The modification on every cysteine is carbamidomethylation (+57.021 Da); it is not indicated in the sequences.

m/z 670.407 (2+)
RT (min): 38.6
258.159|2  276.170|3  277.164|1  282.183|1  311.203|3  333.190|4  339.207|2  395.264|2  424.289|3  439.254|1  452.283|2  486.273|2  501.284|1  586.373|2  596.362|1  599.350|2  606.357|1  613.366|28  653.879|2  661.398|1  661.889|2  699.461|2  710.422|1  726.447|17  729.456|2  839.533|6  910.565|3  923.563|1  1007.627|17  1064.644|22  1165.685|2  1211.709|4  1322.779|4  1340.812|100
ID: KFGPALLPVIER
Chance of being right: 0.99
Calculated monoisotopic mass: 1338.8024 Da; Intensity explained: 48%; Protein: Conserved hypothetical membrane protein (CCNA_02278, A0A0H3CAA0); Neutral mass: 1338.799 Da
Interpreted peaks:
  258.159 b2-H2O
  276.170 b2
  333.190 b3
  395.264 PALL internal
  439.254 PVIE internal
  501.284 b5
  596.362 b6-H2O
  606.357 y11(2+)
  613.366 y5
  661.398 precursor-H2O(2+)
  661.889 precursor-NH3(2+)
  710.422 b7-NH3
  726.447 y6
  839.533 y7
  910.565 y8
  923.563 b9
  1007.627 y9
  1064.644 y10
  1165.685 b11
  1211.709 y11

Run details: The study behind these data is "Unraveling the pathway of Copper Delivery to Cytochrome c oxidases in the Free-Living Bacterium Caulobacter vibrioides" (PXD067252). The specimen is from Caulobacter vibrioides NA1000. Experimental condition: strain: NA1000; material: whole cells. Peptides were produced with trypsin as the protease. Spectra from timsTOF Pro.